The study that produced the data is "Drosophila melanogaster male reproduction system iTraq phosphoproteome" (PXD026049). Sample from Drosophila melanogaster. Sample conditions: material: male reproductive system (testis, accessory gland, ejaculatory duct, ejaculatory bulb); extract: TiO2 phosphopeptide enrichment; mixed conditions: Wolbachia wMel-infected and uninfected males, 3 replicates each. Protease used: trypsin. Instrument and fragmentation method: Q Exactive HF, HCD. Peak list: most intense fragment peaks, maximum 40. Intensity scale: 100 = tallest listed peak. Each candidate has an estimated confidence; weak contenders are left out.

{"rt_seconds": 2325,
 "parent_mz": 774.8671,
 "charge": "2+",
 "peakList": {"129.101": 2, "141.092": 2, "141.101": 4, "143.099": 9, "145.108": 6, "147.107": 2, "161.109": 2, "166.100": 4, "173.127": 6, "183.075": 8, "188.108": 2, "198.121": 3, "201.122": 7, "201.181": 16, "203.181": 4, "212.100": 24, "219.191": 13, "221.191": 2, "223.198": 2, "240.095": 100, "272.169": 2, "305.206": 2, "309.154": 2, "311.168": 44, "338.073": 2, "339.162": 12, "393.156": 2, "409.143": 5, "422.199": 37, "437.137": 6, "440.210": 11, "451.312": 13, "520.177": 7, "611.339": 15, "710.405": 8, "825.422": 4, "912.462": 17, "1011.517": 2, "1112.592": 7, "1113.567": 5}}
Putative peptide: [Acetyl]-AS[Phospho]GVTVSDVC[Carbamidomethyl]K[iTRAQ8plex]
P(correct): 99%
Chemical formula: C54[13C]7H106N16[15N]O25PS | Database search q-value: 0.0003 | Protein match: Cofilin/actin-depolymerizing factor homolog (tsr, P45594) | Position in protein: 2-12 | Organism: Drosophila melanogaster | Observed mass: 1547.720 Da | Residues the ladder does not order: A1-G3, T5-V6, S7-D8
Annotated peaks: {"b3-H3PO4": 240.10, "y5": 912.46, "y2": 611.34, "y1": 451.31, "b4-H3PO4": 339.16, "b5-H3PO4": 440.21, "y3": 710.41, "b2-H3PO4": 183.08, "b5-H2O": 520.18, "VT internal": 201.12, "VT-CO internal": 173.13, "b4": 437.14, "a4": 409.14, "cleaved tag": 305.21, "b3": 338.07}